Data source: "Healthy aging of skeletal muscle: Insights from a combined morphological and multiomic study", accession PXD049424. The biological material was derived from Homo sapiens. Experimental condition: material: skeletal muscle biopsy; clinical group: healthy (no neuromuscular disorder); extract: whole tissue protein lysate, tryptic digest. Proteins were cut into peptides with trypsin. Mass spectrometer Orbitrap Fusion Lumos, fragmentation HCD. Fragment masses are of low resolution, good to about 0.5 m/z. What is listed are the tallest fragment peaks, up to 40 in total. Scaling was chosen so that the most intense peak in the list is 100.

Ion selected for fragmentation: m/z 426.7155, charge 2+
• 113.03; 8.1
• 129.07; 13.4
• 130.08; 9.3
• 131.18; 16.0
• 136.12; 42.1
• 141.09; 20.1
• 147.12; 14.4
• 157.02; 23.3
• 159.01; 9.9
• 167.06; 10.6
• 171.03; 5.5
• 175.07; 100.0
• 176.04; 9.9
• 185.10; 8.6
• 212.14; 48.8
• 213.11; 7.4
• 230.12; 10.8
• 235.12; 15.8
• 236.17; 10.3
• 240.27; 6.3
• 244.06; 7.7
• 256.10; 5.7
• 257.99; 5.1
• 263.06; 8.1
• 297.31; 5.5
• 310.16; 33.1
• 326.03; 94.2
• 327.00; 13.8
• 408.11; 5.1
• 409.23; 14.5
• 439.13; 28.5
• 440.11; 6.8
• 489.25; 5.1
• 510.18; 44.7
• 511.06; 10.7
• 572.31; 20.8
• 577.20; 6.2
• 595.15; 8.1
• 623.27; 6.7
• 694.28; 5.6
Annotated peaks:
* 175.07 = y1
* 326.03 = y2
* 439.13 = y3
* 510.18 = y4
* 256.10 = y4^2
* 623.27 = y5
* 694.28 = y6
* 159.01 = b2
* 230.12 = b3
* 157.02 = y1-H2O
* 141.09 = b2-H2O
* 212.14 = b3-H2O
* 440.11 = y3 isotope
* 511.06 = y4 isotope
Interpretation: GTAIAIC[Trioxidation]R
Estimated probability: 0.90
Formula: C33H61N11O13S | Error: -0.8 ppm | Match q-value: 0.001 | Order not shown by the fragments: G1-T2